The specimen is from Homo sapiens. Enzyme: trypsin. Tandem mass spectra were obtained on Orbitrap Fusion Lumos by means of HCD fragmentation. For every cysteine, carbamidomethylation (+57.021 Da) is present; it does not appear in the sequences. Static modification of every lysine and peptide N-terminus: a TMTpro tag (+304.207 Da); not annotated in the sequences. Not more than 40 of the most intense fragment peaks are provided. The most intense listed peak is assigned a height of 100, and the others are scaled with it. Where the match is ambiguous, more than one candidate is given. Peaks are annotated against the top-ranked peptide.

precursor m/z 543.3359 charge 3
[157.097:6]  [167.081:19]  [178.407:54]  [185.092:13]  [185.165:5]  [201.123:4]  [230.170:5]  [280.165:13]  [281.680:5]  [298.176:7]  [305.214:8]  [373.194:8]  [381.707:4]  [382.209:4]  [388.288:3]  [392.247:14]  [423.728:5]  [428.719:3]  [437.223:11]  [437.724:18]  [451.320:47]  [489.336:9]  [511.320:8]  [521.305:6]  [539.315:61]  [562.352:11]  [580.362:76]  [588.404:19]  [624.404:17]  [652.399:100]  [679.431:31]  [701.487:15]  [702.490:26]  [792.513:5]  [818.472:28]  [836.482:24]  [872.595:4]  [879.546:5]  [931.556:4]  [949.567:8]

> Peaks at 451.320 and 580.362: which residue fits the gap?
The observed gap, 129.042, agrees with the residue mass of glutamate (E), 129.043.

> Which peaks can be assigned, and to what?
451.320 y1 +K
580.362 y2 +E
679.431 y3 +V
792.513 y4 +L
879.546 y5 +S
392.247 b1 +S
539.315 b2 +F
652.399 b3 +I
836.482 b5 +PS
949.567 b6 +L
562.352 y2-H2O
281.680 y2-H2O^2
521.305 b2-H2O
818.472 b5-H2O
931.556 b6-H2O
511.320 a2
624.404 a3
157.097 int(PS-CO)
167.081 int(PS-H2O)
185.092 int(PS)
201.123 int(SL)
280.165 int(IPS-H2O)
298.176 int(IPS)
305.214 tag ion

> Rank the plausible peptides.
SFIPSLVEK, high, 99%